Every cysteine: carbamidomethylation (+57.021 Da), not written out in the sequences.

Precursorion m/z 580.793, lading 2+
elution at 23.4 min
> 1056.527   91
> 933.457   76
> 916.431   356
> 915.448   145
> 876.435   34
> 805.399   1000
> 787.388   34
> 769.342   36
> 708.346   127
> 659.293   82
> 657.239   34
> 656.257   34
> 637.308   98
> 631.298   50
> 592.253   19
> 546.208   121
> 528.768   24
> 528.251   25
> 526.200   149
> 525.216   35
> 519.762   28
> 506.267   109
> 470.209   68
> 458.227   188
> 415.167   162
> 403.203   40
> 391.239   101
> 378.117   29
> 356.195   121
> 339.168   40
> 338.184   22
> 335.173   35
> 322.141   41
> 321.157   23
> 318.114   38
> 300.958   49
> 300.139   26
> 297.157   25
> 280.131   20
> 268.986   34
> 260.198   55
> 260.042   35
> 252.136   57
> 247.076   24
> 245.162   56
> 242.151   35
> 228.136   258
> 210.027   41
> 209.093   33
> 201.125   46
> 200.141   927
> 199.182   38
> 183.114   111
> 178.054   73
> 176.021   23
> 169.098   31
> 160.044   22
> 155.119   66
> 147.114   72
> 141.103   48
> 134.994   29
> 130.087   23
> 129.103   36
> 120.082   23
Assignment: NIQPAMDMLK (confidence 99%)
Mods: none | Calculated monoisotopic mass: 1159.5730 Da | Share of listed intensity explained: 75% | Bond coverage: 8 of 9 | Protein's organism: Kuenenia stuttgartiensis
Explained peaks:
> 1056.527   91 unknown
> 933.457   76 y8
> 916.431   356 y8-NH3
> 915.448   145 y8-H2O
> 876.435   34 unknown
> 805.399   1000 y7
> 787.388   34 y7-H2O
> 769.342   36 unknown
> 708.346   127 y6
> 659.293   82 int. PAMDML
> 657.239   34 unknown
> 656.257   34 unknown
> 637.308   98 y5
> 631.298   50 unknown
> 592.253   19 unknown
> 546.208   121 int. PAMDM
> 528.768   24 unknown
> 528.251   25 unknown
> 526.200   149 unknown
> 525.216   35 unknown
> 519.762   28 unknown
> 506.267   109 y4
> 470.209   68 unknown
> 458.227   188 y8-H2O(2+)
> 415.167   162 int. PAMD
> 403.203   40 y7(2+)
> 391.239   101 y3
> 378.117   29 int. MDM
> 356.195   121 b3
> 339.168   40 b3-NH3
> 338.184   22 b3-H2O
> 335.173   35 unknown
> 322.141   41 unknown
> 321.157   23 unknown
> 318.114   38 int. AMD
> 300.958   49 unknown
> 300.139   26 int. PAM
> 297.157   25 int. QPA
> 280.131   20 unknown
> 268.986   34 unknown
> 260.198   55 y2
> 260.042   35 unknown
> 252.136   57 unknown
> 247.076   24 int. MD
> 245.162   56 unknown
> 242.151   35 int. IQ
> 228.136   258 b2
> 210.027   41 unknown
> 209.093   33 unknown
> 201.125   46 unknown
> 200.141   927 a2
> 199.182   38 unknown
> 183.114   111 unknown
> 178.054   73 unknown
> 176.021   23 unknown
> 169.098   31 int. PA
> 160.044   22 unknown
> 155.119   66 unknown
> 147.114   72 y1
> 141.103   48 int. PA-CO
> 134.994   29 unknown
> 130.087   23 y1-NH3
> 129.103   36 y1-H2O
> 120.082   23 unknown

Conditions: This one is from Candidatus Kuenenia stuttgartensis. Conditions of this sample: run type: fraction series; strain: CSTR1; material: cell extract; extract: size exclusion fraction F18 (0.5 mL); fraction: F18. Enzyme: trypsin. Measured on Orbitrap Fusion (HCD).